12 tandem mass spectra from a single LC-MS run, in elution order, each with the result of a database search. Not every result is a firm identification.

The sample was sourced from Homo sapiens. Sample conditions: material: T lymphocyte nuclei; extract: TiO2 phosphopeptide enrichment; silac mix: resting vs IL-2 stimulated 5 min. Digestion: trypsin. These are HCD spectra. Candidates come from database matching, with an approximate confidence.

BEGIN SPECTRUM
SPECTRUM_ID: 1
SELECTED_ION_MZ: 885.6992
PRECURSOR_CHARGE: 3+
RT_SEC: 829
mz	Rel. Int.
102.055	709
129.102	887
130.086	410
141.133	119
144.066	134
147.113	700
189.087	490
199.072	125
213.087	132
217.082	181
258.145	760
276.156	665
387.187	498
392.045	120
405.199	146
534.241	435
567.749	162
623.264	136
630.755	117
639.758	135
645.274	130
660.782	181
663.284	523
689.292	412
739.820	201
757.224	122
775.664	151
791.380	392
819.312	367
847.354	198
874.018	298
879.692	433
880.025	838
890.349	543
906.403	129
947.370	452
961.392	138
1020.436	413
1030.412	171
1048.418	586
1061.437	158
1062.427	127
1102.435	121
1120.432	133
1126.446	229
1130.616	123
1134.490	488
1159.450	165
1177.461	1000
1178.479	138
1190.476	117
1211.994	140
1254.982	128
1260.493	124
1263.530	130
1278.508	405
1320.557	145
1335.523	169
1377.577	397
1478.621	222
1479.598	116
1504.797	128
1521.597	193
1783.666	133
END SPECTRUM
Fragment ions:
  147.113 y1
  276.156 y2
  405.199 y3
  534.241 y4
  663.284 y5
  791.380 y6
  906.403 y7
  1134.490 y9
  567.749 y9²⁺
  1263.530 y10
  1320.557 y11
  660.782 y11²⁺
  1377.577 y12
  689.292 y12²⁺
  1478.621 y13
  739.820 y13²⁺
  847.354 y23³⁺
  217.082 b2
  819.312 b7
  890.349 b8
  947.370 b9
  1048.418 b10
  1177.461 b11
  1278.508 b12
  639.758 b12²⁺
  1335.523 b13
  1521.597 b15
  1190.476 b22²⁺
  1254.982 b23²⁺
  129.102 y1-H2O
  130.086 y1-NH3
  258.145 y2-H2O
  387.187 y3-H2O
  645.274 y5-H2O
  623.264 y10-H2O²⁺
  199.072 b2-H2O
  1030.412 b10-H2O
  1159.450 b11-H2O
  1260.493 b12-H2O
  630.755 b12-H2O²⁺
  189.087 a2
  879.692 p-H2O³⁺
  880.025 p-NH3³⁺
  102.055 immonium E
Peptide: DTDSDREAGTETGGENNDKEEEEK
Conf.: 0.99
Bonds covered: 18 of 23

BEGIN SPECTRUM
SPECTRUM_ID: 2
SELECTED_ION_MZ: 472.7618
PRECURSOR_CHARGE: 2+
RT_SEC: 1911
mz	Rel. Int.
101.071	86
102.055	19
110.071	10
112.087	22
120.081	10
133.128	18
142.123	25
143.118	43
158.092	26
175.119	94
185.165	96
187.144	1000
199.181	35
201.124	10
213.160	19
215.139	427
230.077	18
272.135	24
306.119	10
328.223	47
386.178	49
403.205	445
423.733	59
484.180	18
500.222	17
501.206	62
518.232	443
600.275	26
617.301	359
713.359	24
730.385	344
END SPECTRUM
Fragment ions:
  175.119 y1
  403.205 y3
  518.232 y4
  617.301 y5
  730.385 y6
  215.139 b2
  328.223 b3
  158.092 y1-NH3
  272.135 y2-NH3
  386.178 y3-NH3
  500.222 y4-H2O
  501.206 y4-NH3
  600.275 y5-NH3
  713.359 y6-NH3
  187.144 a2
  185.165 internal LV-CO
  213.160 internal LV
  230.077 internal N(deam)N
  112.087 immonium R-NH3
Peptide: TLLVN(deam)NNR
Conf.: 0.98
Bonds covered: 5 of 7

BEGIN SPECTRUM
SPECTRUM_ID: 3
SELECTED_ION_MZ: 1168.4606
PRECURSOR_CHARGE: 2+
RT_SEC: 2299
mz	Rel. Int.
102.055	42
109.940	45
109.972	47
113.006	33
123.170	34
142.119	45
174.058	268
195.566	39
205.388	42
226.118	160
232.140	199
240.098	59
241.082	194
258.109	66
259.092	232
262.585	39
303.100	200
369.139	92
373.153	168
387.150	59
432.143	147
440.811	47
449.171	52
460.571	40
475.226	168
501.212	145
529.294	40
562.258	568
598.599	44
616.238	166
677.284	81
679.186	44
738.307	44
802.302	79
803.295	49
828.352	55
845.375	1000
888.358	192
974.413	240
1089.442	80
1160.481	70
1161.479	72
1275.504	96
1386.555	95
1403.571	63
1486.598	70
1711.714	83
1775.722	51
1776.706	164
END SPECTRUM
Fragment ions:
  232.140 y2
  475.226 y5
  562.258 y6
  677.284 y7
  845.375 y9
  974.413 y10
  1089.442 y11
  1160.481 y12
  1275.504 y13
  1403.571 y14
  1775.722 y17
  888.358 y17²⁺
  828.352 y9-NH3
  1486.598 y15-CH4SO
  1711.714 y17-CH4SO
  226.118 internal QP
  240.098 internal EQ-H2O
  241.082 internal EE-H2O
  258.109 internal EQ
  259.092 internal EE
  369.139 internal EEQ-H2O
  373.153 internal PQM(ox)
  387.150 internal EEQ
  501.212 internal QPQM(ox)
  616.238 internal PQM(ox)QD
  102.055 immonium E
  1161.479 y12 13C
Peptide: (carb)-MEEQPQM(ox)QDADEPADSGGEGR
Conf.: 0.90
Lower-ranked matches: (carb)-M(ox)EEQPQMQDADEPADSGGEGR (prob. 0.05)
Positional isomers that this scan does not fully resolve.
Bonds covered: 11 of 20

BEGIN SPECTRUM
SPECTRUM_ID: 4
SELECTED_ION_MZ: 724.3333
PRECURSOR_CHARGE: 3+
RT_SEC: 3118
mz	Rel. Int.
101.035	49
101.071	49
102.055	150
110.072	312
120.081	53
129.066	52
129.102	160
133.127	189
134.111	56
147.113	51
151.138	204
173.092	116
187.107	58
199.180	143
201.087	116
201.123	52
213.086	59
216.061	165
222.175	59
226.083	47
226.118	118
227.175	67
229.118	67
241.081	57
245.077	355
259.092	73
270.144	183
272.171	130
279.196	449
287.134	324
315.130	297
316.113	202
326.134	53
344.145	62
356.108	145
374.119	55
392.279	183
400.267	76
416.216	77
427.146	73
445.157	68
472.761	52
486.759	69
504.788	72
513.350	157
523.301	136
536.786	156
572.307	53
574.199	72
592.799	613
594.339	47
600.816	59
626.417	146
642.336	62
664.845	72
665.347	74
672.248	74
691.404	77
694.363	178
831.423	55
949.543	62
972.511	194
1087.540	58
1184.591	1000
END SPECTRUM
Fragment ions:
  272.171 y2
  400.267 y3
  513.350 y4
  972.511 y8
  486.759 y8²⁺
  1087.540 y9
  1184.591 y10
  592.799 y10²⁺
  642.336 y11²⁺
  101.035 b1
  216.061 b2
  315.130 b3
  287.134 a3
  316.113 internal DEA
  326.134 internal DVE-H2O
  344.145 internal DVE
  356.108 internal EED-H2O
  374.119 internal EED
  445.157 internal EDEA
  672.248 internal PDSEQD
  101.071 immonium Q
  102.055 immonium E
Peptide: (carb)-GDVEEDEAVPDSEQDIKPR
Conf.: 0.99
Bonds covered: 10 of 18

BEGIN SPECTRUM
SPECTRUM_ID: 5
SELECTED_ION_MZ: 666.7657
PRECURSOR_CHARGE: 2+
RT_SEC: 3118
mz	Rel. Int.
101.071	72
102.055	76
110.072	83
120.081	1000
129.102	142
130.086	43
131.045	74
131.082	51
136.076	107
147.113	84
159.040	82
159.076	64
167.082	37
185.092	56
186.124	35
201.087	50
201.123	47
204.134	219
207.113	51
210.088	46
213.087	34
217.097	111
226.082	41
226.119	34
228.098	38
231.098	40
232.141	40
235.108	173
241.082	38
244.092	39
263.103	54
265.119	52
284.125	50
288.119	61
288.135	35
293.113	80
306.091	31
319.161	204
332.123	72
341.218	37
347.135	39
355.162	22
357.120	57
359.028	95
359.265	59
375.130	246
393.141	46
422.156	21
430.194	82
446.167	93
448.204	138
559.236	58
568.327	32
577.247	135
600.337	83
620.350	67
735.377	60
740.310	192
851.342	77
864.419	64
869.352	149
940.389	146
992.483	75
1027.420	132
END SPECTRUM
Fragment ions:
  147.113 y1
  204.134 y2
  319.161 y3
  448.204 y4
  577.247 y5
  740.310 y6
  869.352 y7
  940.389 y8
  1027.420 y9
  159.040 b1
  393.141 b3
  129.102 y1-H2O
  130.086 y1-NH3
  186.124 y2-H2O
  430.194 y4-H2O
  559.236 y5-H2O
  851.342 y7-H2O
  375.130 b3-H2O
  446.167 b4-H2O
  131.045 a1
  131.082 internal SA-CO
  159.076 internal SA
  201.087 internal AE
  207.113 internal FS-CO
  217.097 internal FS-H2O
  235.108 internal FS
  265.119 internal EY-CO
  288.119 internal SAE
  293.113 internal EY
  422.156 internal EYE
  102.055 immonium E
  120.081 immonium F
  136.076 immonium Y
Peptide: (carb)-DFSAEYEEDGK
Conf.: 0.99
Bonds covered: 10 of 10

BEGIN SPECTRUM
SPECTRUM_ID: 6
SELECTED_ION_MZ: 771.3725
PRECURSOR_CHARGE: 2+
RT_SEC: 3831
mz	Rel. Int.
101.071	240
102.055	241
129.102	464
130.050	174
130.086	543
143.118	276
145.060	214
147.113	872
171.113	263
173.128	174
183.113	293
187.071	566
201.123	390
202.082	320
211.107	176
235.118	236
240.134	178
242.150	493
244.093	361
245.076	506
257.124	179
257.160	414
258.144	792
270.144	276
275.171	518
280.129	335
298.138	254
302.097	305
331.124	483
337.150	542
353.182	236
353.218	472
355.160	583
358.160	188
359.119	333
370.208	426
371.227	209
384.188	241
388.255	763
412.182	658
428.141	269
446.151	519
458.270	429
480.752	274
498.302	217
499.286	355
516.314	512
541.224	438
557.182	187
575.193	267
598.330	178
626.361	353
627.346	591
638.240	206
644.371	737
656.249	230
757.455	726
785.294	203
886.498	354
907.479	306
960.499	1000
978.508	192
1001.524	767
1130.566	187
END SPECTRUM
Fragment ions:
  147.113 y1
  275.171 y2
  388.255 y3
  516.314 y4
  644.371 y5
  757.455 y6
  886.498 y7
  1001.524 y8
  1130.566 y9
  211.107 b2
  298.138 b3
  355.160 b4
  412.182 b5
  541.224 b6
  656.249 b7
  785.294 b8
  129.102 y1-H2O
  130.086 y1-NH3
  257.160 y2-H2O
  258.144 y2-NH3
  371.227 y3-NH3
  498.302 y4-H2O
  499.286 y4-NH3
  627.346 y5-NH3
  280.129 b3-H2O
  337.150 b4-H2O
  638.240 b7-H2O
  183.113 a2
  270.144 a3
  384.188 a5
  145.060 internal SG
  187.071 internal GE
  202.082 internal SGG
  242.150 internal IQ
  244.093 internal GGE
  245.076 internal ED
  257.124 internal QQ
  302.097 internal GED
  331.124 internal SGGE
  358.160 internal DEI
  359.119 internal GGED
  370.208 internal IQQ
  101.071 immonium Q
  102.055 immonium E
Peptide: (pyro)-QVSGGEDEIQQLQK
Conf.: 0.99
Bonds covered: 12 of 13

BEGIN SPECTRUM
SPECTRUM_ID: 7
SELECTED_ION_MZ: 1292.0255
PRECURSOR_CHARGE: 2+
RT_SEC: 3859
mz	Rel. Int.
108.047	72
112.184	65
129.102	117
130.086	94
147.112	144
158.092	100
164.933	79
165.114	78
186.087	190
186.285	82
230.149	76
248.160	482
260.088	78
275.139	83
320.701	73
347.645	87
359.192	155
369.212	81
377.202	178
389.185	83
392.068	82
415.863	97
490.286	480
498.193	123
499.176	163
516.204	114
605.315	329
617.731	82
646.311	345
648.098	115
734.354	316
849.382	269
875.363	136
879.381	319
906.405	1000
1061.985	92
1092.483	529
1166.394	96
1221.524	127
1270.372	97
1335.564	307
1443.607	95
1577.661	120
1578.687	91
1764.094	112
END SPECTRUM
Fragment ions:
  147.112 y1
  248.160 y2
  377.202 y3
  490.286 y4
  605.315 y5
  734.354 y6
  849.382 y7
  906.405 y8
  1092.483 y9
  1221.524 y10
  1335.564 y11
  1577.661 y13
  186.087 b2
  516.204 b6
  129.102 y1-H2O
  130.086 y1-NH3
  230.149 y2-H2O
  359.192 y3-H2O
  498.193 b6-H2O
  499.176 b6-NH3
  158.092 a2
  260.088 internal SDG
  389.185 internal GALM(ox)
Peptide: NASDGALM(ox)DDNQNEWGDEDLETK
Conf.: 0.99
Bonds covered: 14 of 22

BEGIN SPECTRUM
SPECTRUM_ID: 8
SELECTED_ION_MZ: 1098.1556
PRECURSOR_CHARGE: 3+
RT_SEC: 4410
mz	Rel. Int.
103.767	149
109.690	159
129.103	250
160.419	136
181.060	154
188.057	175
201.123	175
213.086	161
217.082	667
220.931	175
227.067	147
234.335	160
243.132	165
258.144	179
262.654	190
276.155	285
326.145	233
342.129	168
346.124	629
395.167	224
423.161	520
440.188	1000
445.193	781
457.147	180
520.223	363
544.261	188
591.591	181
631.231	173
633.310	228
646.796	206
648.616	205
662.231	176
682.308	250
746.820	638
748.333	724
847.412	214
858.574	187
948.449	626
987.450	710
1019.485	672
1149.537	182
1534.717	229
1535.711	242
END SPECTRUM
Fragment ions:
  276.155 y2
  520.223 y4
  633.310 y5
  748.333 y6
  847.412 y7
  948.449 y8
  1019.485 y9
  1534.717 y14
  987.450 y19²⁺
  217.082 b2
  346.124 b3
  445.193 b4
  544.261 b5
  129.103 y1-H2O
  258.144 y2-H2O
  201.123 internal TV
  243.132 internal LE
  326.145 internal NNP
  440.188 internal PGGNN
  1535.711 y14 13C
Peptide: TDEVVSDQTDDIPGGNNPSTTEATVDLEDEK with an M+1 precursor
Conf.: 0.90
Bonds covered: 13 of 30

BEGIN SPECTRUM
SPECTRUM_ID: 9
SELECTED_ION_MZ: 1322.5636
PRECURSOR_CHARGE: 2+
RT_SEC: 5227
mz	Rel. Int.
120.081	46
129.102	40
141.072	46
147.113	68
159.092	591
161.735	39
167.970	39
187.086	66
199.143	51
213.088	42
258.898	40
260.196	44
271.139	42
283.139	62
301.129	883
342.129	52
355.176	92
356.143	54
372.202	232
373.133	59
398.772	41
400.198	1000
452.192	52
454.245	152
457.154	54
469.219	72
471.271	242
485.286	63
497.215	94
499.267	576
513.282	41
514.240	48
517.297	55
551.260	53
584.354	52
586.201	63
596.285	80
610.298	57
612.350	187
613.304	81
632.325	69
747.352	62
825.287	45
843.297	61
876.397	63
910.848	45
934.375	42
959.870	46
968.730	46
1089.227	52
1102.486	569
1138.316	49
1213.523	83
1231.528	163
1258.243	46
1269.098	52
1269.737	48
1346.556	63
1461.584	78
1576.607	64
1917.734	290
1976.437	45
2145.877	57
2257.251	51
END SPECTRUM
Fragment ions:
  147.113 y1
  260.196 y2
  517.297 y4
  632.325 y5
  747.352 y6
  876.397 y7
  1102.486 y9
  1231.528 y10
  1346.556 y11
  1461.584 y12
  1576.607 y13
  910.848 y15²⁺
  1917.734 y16
  301.129 b3
  400.198 b4
  499.267 b5
  612.350 b6
  129.102 y1-H2O
  1213.523 y10-H2O
  372.202 a4
  471.271 a5
  584.354 a6
  199.143 internal VV
  213.088 internal PD
  342.129 internal PDE
  356.143 internal EPE
  373.133 internal DQE
  457.154 internal PDED
  586.201 internal PEEDD
  159.092 immonium W
Peptide: GGWVVINPDEDDDEPEEDDQEIK with an M+1 precursor
Conf.: 0.80
Lower-ranked matches: GGWVVIN(deam)PDEDDDEPEEDDQEIK (prob. 0.05)
Either deamidation, or the instrument picked a heavier isotope.

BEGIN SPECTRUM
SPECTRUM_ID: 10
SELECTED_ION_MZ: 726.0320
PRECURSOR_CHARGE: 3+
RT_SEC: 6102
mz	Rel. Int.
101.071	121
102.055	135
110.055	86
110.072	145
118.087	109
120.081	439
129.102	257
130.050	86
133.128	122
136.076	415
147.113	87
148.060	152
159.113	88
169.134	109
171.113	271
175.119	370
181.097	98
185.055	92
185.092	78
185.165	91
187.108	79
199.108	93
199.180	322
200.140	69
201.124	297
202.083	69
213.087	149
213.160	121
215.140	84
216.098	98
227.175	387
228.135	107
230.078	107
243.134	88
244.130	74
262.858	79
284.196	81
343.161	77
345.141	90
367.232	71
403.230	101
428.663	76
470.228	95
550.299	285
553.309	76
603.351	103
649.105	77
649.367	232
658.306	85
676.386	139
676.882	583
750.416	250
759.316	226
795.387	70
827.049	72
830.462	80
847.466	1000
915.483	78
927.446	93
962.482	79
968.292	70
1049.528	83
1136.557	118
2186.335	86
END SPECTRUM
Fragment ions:
  175.119 y1
  403.230 y3
  550.299 y4
  649.367 y5
  750.416 y6
  847.466 y7
  1049.528 y9
  1136.557 y10
  227.175 b2
  927.446 b9
  199.180 a2
  345.141 internal SQE
  470.228 internal PSN(deam)GI
  101.071 immonium Q
  102.055 immonium E
  120.081 immonium F
Peptide: LLSQEPSN(deam)GISSDPTVFLDR
Conf.: 0.85
Lower-ranked matches: LLSQ(deam)EPSNGISSDPTVFLDR (prob. 0.15)
Positional isomers that this scan does not fully resolve.
Bonds covered: 10 of 19

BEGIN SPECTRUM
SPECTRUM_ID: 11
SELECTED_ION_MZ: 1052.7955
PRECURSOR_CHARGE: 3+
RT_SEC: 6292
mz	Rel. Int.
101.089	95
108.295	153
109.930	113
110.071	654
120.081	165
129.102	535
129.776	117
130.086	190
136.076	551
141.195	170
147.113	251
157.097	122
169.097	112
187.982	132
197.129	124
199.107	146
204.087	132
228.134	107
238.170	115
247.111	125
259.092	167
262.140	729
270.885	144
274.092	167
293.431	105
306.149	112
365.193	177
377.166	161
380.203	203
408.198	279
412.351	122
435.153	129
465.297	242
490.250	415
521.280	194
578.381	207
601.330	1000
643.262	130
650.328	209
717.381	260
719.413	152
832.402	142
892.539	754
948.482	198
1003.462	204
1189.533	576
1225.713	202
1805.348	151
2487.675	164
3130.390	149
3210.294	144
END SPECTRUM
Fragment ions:
  147.113 y1
  262.140 y2
  377.166 y3
  490.250 y4
  717.381 y7
  832.402 y8
  1003.462 y10
  1189.533 y12
  157.097 b1
  408.198 b3
  521.280 b4
  650.328 b5
  130.086 y1-NH3
  129.102 a1
  380.203 a3
  228.134 internal GGI
  365.193 internal NHL
  110.071 immonium H
  120.081 immonium F
  136.076 immonium Y
Peptide: (carb)-INHLEYEDQYKDDNFGEGNDGGILDDK
Conf.: 0.90
Bonds covered: 12 of 26

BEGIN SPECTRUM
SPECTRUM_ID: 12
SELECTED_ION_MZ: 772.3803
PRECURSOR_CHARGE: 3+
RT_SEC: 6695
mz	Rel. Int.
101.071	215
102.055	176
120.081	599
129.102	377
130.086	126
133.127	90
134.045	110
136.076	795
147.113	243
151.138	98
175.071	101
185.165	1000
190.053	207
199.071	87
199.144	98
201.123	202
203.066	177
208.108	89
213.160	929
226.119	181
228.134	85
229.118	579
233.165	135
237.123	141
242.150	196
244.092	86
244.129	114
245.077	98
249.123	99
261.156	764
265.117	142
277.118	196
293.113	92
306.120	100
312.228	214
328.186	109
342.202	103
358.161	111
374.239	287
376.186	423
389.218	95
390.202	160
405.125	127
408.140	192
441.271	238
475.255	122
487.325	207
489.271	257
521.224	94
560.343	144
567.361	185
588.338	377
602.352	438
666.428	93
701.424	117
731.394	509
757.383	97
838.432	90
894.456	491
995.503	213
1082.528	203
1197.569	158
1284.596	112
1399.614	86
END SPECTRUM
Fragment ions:
  147.113 y1
  261.156 y2
  374.239 y3
  487.325 y4
  602.352 y5
  731.394 y6
  894.456 y7
  995.503 y8
  1082.528 y9
  1197.569 y10
  1284.596 y11
  1399.614 y12
  213.160 b2
  312.228 b3
  441.271 b4
  588.338 b5
  701.424 b6
  129.102 y1-H2O
  130.086 y1-NH3
  244.129 y2-NH3
  185.165 a2
  560.343 a5
  175.071 internal SN(deam)-CO
  199.144 internal VV
  201.123 internal VE-CO
  203.066 internal SN(deam)
  228.134 internal IN
  229.118 internal VE
  237.123 internal TY-CO
  242.150 internal LQ
  245.077 internal ED
  249.123 internal EF-CO
  265.117 internal TY
  277.118 internal EF
  293.113 internal YE
  328.186 internal VVE
  342.202 internal DLI
  358.161 internal EDL
  376.186 internal VEF
  389.218 internal FLQ
  390.202 internal EFL
  405.125 internal SN(deam)SD
  408.140 internal YED
  475.255 internal VVEF
  489.271 internal VEFL
  521.224 internal YEDL
  101.071 immonium Q
  102.055 immonium E
  120.081 immonium F
  136.076 immonium Y
Peptide: IVVEFLQSN(deam)SDSTYEDLINK
Conf.: 0.70
Lower-ranked matches: IVVEFLQ(deam)SNSDSTYEDLINK (prob. 0.25)
Positional isomers that this scan does not fully resolve.